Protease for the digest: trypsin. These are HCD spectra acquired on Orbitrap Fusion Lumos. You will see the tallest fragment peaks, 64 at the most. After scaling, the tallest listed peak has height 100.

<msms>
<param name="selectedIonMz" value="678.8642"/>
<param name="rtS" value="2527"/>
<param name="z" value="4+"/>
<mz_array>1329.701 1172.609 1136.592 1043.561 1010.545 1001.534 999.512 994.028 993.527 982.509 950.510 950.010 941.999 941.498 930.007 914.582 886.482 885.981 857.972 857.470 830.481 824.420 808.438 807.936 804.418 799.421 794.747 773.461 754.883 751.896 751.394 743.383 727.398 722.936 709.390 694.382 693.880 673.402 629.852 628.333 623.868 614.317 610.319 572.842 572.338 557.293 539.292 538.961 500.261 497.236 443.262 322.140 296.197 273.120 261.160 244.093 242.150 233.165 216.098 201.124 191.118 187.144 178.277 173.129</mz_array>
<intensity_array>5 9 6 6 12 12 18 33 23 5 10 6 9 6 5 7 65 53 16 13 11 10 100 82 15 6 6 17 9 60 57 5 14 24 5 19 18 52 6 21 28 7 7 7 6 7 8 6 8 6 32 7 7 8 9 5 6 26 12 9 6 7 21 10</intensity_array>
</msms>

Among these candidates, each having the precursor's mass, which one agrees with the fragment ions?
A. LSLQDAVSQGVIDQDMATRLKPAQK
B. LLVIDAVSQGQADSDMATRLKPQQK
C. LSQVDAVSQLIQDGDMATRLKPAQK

Candidate A. Ion types: b and y; matched: 16 for A, 0 for B and 5 for C.

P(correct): 0.99
Fragment annotation:
173.129	a(2)
201.124	b(2)
273.120	int SQG
296.197	b(3)-H2O
443.262	y(4)
538.961	y(14)^3
539.292	y(14)^3+i
557.293	b(5)
572.338	y(10)^2
572.842	y(10)^2+i
610.319	b(6)-H2O
628.333	b(6)
629.852	y(11)^2
693.880	y(12)^2
694.382	y(12)^2+i
709.390	b(7)-H2O
727.398	b(7)
751.394	y(13)^2
751.896	y(13)^2+i
799.421	y(14)-NH3^2
807.936	y(14)^2
808.438	y(14)^2+i
857.470	y(15)^2
857.972	y(15)^2+i
885.981	y(16)^2
886.482	y(16)^2+i
941.498	y(17)-NH3^2
941.999	y(17)-NH3^2+i
950.010	y(17)^2
950.510	y(17)^2+i
993.527	y(18)^2
994.028	y(18)^2+i
999.512	b(10)